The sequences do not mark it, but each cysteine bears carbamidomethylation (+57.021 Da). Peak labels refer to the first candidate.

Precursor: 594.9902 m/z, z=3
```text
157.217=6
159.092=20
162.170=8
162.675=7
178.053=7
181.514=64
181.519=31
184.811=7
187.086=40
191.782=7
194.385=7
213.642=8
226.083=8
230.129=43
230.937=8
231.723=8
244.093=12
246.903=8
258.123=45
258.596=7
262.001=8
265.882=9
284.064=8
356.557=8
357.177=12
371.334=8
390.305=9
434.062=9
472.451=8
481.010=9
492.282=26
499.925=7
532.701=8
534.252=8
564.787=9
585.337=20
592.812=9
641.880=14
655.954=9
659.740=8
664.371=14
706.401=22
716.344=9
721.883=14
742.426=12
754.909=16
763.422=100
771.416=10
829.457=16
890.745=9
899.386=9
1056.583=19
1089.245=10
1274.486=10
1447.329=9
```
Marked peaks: 492.28 (y4), 742.43 (y6 +HL), 829.46 (y7 +S), 1056.58 (y9 +NL), 585.34 (y10^2+ +L), 641.88 (y11^2+ +L), 706.40 (y12^2+ +E), 763.42 (y13^2+ +N), 258.12 (b2 +AW), 754.91 (y13-17^2+), 230.13 (a2), 226.08 (int NE-18), 244.09 (int NE), 357.18 (int NEL), 159.09 (imm. W)
Call: AWNELLNLSHLPTFK
Certainty: 99%
Mods: none
Precursor mass error: +1.3 ppm
Bond coverage: 8 of 14
Measured neutral mass: 1781.949 Da

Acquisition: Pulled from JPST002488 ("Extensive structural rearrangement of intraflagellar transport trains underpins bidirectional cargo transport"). Sample from Chlamydomonas reinhardtii. Experimental condition: strain: CC-4422 (dhc1b-3, mt+); genotype: dhc1b-3 temperature-sensitive dynein-2 heavy chain mutant; material: cilia; treatment: 34 °C for 10 hours, in situ DSSO cross-linking; medium: Tris-acetate-phosphate (TAP); extract: DSSO cross-linked peptides, size exclusion chromatography fraction; fraction: SEC C4. Proteins were subjected to digestion with trypsin. The peptides were measured on Orbitrap Eclipse.